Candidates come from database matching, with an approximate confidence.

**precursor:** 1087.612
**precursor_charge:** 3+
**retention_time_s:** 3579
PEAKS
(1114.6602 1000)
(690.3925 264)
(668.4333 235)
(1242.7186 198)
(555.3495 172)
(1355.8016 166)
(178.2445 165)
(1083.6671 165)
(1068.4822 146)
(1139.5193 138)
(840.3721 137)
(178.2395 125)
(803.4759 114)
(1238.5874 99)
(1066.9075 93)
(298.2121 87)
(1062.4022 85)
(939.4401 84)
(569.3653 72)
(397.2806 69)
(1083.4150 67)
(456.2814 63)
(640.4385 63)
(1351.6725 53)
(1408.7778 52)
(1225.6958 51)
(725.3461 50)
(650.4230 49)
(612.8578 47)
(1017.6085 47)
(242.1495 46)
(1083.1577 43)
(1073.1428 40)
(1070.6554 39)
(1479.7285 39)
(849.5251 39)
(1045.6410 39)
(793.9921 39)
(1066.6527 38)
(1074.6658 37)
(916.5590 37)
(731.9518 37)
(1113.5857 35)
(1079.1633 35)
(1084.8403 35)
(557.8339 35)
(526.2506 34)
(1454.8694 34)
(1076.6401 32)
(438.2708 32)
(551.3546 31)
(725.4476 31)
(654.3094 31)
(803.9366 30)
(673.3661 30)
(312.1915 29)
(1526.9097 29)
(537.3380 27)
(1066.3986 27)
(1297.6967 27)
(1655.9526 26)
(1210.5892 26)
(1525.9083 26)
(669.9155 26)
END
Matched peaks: y6 at 690.39; y7 at 803.48; y8 at 916.56; y9 at 1017.61; y10 at 1114.66; y10^2 at 557.83; y11 at 1242.72; y12 at 1355.80; y13 at 1454.87; y14 at 1525.91; b3 at 298.21; b4 at 397.28; b6 at 555.35; b7 at 668.43; y6-17 at 673.37; y11-17 at 1225.70; y11-18^2 at 612.86; b6-18 at 537.34; b7-18 at 650.42; a7 at 640.44; int(LQ) at 242.15; int(PTL) at 312.19; int(VLQP) at 438.27; int(PEGLE) at 526.25; int(PEGLEQ) at 654.31; y14 isotope at 1526.91
Ranked matches:
  ALLVTGIPEGLEQADVEAVLQPTLLPLGTFR 90%
Mods: none
Explained intensity: 56%
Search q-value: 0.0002
Protein: Paraneoplastic antigen-like protein 8B (PNMA8B, Q9ULN7)
Location: 20-50
Organism: Homo sapiens
Observed mass: 3259.814 Da

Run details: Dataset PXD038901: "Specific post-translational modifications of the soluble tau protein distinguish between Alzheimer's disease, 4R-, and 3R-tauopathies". Biological source: Homo sapiens. Sarkosyl fractionation of cortex; soluble tau immunoprecipitated (HJ8.7), insoluble pellet urea-solubilised; trypsin digestion; nanoLC C18, Orbitrap Fusion Lumos, DDA HCD for PTMs and SureQuant PRM with AQUA peptides for isoforms. Sample details: material: post mortem brain cortex. The proteins were cleaved with trypsin. Spectra were acquired by HCD fragmentation; the instrument was Orbitrap Fusion Lumos.